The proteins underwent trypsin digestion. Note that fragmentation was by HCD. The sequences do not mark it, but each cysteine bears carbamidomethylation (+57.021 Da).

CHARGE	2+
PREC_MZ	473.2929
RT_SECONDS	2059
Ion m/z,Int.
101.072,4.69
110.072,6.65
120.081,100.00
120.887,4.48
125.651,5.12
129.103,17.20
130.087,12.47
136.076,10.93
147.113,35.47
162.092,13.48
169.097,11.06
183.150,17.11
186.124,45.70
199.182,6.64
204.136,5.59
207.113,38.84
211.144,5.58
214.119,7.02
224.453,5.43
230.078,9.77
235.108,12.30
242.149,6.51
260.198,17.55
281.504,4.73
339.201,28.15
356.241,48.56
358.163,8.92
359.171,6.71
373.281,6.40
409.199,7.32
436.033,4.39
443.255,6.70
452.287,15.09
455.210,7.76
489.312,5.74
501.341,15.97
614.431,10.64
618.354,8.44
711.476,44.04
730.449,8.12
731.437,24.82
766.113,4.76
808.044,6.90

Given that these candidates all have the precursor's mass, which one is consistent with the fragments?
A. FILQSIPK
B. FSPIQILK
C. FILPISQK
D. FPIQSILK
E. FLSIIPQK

B

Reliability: 0.99
Explained peaks: 147.113 y1+, 260.198 y2+, 373.281 y3+, 501.341 y4+, 614.431 y5+, 711.476 y6+, 356.241 y6++, 235.108 b2+, 129.103 y1-H2O+, 130.087 y1-NH3+, 207.113 a2+, 183.150 PI-CO internal, 211.144 PI internal, 242.149 IQ internal, 339.201 PIQ internal, 452.287 PIQI internal, 101.072 imm. Q, 120.081 imm. F